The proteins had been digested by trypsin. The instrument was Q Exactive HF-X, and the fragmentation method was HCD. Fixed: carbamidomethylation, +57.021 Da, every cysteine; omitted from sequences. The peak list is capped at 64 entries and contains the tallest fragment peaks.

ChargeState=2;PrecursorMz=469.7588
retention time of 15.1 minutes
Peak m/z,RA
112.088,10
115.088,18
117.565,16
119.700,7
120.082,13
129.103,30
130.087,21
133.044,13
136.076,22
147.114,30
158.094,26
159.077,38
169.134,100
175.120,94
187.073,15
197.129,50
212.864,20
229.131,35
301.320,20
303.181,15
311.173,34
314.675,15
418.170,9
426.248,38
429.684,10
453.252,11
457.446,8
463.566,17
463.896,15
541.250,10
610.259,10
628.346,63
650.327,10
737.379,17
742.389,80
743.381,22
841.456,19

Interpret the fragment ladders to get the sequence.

The precursor sits at m/z 469.7588 with charge 2+, so the neutral mass is 937.503 Da.

y series, reading in from the C-terminus, initial value water plus a proton (19.018):
y1 175.120: +156.102 = R
y2 303.181: +128.061 = Q
y(n) 628.346: +325.165 = a gap that this step does not resolve
y(n) 742.389: +114.043 = N
y(n) 841.456: +99.067 = V
MH+ exceeds the last y ion by 97.05, corresponding to P

b fragments, read from the N-terminus, starting with one proton (1.007):
b2 197.129: +196.122 = a mass that would fit P + V
b3 311.173: +114.044 = N

These singly charged ions give only part of the sequence: PVN<gap 325.165>QR.

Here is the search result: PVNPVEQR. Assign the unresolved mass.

Gap 325.165 -> PVE (325.164)
The peptide's calculated mass is 937.498 Da.

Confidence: 98%
Fragment matches: a2 = 169.134, y1 = 175.120, y6 = 742.389, y5 = 628.346, b2 = 197.129, b3 = 311.173, y1-NH3 = 158.094, y7 = 841.456, y5++ = 314.675, y2 = 303.181, Imm-R-NH3 = 112.088